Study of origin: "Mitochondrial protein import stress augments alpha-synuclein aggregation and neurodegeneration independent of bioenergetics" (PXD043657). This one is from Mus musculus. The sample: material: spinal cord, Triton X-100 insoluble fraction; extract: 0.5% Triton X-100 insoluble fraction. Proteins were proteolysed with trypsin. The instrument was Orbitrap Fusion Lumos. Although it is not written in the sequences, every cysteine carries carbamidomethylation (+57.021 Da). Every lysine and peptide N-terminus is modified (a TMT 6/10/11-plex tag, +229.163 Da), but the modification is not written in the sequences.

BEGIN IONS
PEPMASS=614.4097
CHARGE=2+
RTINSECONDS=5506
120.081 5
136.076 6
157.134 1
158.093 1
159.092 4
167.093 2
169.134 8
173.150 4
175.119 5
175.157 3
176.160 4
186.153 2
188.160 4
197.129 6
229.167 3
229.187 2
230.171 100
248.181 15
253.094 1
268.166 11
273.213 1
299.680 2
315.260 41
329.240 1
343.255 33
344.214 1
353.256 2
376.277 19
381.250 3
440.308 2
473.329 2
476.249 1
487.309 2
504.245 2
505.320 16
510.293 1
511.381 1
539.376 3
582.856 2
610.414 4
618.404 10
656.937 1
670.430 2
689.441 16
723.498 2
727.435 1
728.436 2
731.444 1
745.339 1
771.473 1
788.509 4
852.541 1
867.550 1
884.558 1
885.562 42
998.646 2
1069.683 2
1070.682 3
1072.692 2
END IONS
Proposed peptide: IPVAIEK
Reliability: 50%
Also possible: LPVALEK (50%)
Leucine and isoleucine cannot be told apart here.
Neutral mass: 1226.805 Da
Peaks accounted for (top candidate):
376.277 y1+ +K
505.320 y2+ +E
618.404 y3+ +I
689.441 y4+ +A
788.509 y5+ +V
885.562 y6+ +P
343.255 b1+ +I
440.308 b2+ +P
539.376 b3+ +V
610.414 b4+ +A
723.498 b5+ +I
852.541 b6+ +E
487.309 y2-H2O+
867.550 y6-H2O+
315.260 a1+
511.381 a3+
169.134 int PV-CO
197.129 int PV
268.166 int PVA
381.250 int PVAI
510.293 int PVAIE
230.171 tag ion